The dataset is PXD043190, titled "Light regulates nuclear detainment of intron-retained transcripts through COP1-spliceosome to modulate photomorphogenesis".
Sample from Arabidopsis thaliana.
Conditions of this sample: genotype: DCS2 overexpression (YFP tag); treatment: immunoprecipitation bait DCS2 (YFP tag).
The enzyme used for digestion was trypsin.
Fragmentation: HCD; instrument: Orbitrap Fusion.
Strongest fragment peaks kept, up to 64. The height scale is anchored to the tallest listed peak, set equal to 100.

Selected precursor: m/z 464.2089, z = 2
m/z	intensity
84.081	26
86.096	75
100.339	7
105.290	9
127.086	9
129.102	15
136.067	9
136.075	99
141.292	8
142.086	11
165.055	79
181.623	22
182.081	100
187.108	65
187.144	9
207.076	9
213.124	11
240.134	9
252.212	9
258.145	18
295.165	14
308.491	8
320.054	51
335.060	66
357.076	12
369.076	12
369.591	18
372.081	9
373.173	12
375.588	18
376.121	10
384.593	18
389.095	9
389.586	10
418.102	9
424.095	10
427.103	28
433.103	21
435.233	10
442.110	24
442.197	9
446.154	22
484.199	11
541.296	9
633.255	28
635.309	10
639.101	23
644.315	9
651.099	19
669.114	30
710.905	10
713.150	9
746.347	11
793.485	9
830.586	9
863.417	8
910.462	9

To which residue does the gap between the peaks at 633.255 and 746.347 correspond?
The residue mass of leucine or isoleucine (L/I) is 113.084, which matches the gap of 113.092.

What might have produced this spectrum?
- KEDMELY | 0.90

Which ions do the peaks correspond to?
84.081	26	imm(K-NH3)
86.096	75	imm(L/I)
100.339	7	?
105.290	9	?
127.086	9	?
129.102	15	?
136.067	9	?
136.075	99	imm(Y)
141.292	8	?
142.086	11	?
165.055	79	?
181.623	22	?
182.081	100	y1
187.108	65	?
187.144	9	?
207.076	9	?
213.124	11	?
240.134	9	b2-H2O
252.212	9	?
258.145	18	b2
295.165	14	y2
308.491	8	?
320.054	51	?
335.060	66	?
357.076	12	?
369.076	12	?
369.591	18	?
372.081	9	?
373.173	12	b3
375.588	18	?
376.121	10	?
384.593	18	?
389.095	9	?
389.586	10	?
418.102	9	?
424.095	10	?
427.103	28	?
433.103	21	?
435.233	10	?
442.110	24	?
442.197	9	?
446.154	22	?
484.199	11	?
541.296	9	?
633.255	28	b5
635.309	10	?
639.101	23	?
644.315	9	?
651.099	19	?
669.114	30	?
710.905	10	?
713.150	9	?
746.347	11	b6
793.485	9	?
830.586	9	?
863.417	8	?
910.462	9	?

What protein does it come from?
Galactokinase (GAL1, Q9SEE5), residues 475 to 481 (other genes whose proteins hold it: 2).

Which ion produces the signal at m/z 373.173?
The identity of the m/z 373.173 peak is b3: the first 3 residues (KED), charge 1+.

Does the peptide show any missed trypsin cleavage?
Missed cleavages: 1; C-terminal to K1.

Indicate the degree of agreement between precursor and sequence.
The m/z should be 464.2100 in theory, so the error is -2.5 ppm.